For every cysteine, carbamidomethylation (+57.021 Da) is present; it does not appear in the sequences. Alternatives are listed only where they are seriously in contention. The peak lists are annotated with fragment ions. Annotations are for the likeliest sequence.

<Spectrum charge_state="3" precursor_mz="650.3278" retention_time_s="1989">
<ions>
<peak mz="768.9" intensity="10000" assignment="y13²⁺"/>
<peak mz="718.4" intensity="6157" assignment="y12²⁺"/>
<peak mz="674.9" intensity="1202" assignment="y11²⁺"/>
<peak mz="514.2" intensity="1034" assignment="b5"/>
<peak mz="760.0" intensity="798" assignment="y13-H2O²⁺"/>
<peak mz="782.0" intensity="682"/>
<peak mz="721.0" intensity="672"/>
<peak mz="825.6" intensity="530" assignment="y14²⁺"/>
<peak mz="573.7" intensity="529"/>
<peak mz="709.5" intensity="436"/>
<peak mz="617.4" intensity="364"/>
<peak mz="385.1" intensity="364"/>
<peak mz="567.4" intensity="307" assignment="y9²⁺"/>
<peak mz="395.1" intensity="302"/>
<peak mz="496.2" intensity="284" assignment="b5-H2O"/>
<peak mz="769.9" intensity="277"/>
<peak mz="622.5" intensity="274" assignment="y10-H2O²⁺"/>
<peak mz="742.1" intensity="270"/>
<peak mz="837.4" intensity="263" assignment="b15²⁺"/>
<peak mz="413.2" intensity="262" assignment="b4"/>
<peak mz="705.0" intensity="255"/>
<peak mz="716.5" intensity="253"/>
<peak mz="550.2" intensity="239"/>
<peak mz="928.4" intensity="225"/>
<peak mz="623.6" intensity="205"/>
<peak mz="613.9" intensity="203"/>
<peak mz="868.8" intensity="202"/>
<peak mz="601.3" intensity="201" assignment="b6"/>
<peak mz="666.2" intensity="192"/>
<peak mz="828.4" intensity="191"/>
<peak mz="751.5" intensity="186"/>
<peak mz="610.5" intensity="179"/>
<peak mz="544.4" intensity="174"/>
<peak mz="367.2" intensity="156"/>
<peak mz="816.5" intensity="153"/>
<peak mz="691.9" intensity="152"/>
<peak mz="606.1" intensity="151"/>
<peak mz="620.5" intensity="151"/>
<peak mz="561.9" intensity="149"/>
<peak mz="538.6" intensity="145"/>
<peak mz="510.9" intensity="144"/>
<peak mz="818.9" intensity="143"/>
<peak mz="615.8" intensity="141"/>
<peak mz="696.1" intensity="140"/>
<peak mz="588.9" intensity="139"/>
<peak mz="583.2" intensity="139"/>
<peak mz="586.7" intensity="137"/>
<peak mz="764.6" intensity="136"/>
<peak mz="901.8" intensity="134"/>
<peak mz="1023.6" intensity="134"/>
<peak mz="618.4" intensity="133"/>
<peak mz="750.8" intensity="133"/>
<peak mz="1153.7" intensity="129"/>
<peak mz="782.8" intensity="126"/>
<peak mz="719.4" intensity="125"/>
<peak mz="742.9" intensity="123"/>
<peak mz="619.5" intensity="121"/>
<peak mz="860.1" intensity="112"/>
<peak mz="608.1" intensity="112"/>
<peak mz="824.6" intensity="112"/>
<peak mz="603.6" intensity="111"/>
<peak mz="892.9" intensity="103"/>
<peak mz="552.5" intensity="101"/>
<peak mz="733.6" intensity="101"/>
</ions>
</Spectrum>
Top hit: (-17.03)-QTSLTSSQLTEEKKEEK (99%)
Mods: cyclisation to pyroglutamate on the N-terminus
Formula: C81H137N21O34
Error: -1.1 ppm
Share of listed intensity explained: 67%
Bonds covered: 6 of 16
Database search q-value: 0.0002
Source protein: Angiomotin-like protein 1 (Amotl1, Q9D4H4)
Protein positions: 818-834
Organism: Mus musculus
Neutral mass: 1947.962 Da
Order not fixed by the main ion series: Q1-S3, S7-Q8, L9-E15, E16-K17

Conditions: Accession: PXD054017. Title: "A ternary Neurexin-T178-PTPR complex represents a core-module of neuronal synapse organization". The study's record names Mus musculus and Rattus norvegicus. Sample conditions: material: brain membrane fraction; treatment: affinity purification with anti-NRX1A; method: Orbitrap Elite, CID top10. Digest: trypsin. Fragmentation = CID. Expect fragment mass errors of up to 0.5 m/z.